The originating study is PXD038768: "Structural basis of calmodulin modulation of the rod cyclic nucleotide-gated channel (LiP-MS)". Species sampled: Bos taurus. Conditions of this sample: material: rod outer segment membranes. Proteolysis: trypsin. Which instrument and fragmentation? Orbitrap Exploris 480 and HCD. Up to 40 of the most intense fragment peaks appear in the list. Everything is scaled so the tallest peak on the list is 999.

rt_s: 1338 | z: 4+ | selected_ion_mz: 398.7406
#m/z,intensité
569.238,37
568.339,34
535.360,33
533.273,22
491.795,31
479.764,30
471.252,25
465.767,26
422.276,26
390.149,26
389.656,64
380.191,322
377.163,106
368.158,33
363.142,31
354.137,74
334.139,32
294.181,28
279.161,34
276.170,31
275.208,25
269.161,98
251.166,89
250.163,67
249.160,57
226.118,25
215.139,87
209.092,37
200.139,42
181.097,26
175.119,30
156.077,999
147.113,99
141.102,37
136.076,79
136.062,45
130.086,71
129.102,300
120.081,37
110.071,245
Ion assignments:
- 129.102: y1-H2O
- 110.071: H immonium
- 147.113: y1
- 130.086: y1-NH3
- 200.139: b2
- 120.081: F immonium
- 535.360: y4
- 491.795: y8++
- 479.764: b9++
- 422.276: y3
- 275.208: y2
- 471.252: b9-NH3++
Match: KANKPAPNHVIFKK (prob. 99%)
Modified residues: none
Elemental formula: C74H122N22O17
Theoretical neutral mass: 1590.9358 Da
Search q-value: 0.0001
Taxon: Bos taurus
Observed mass: 1590.933 Da
Order taken from the database: K1-A2, N3-A6, P7-H9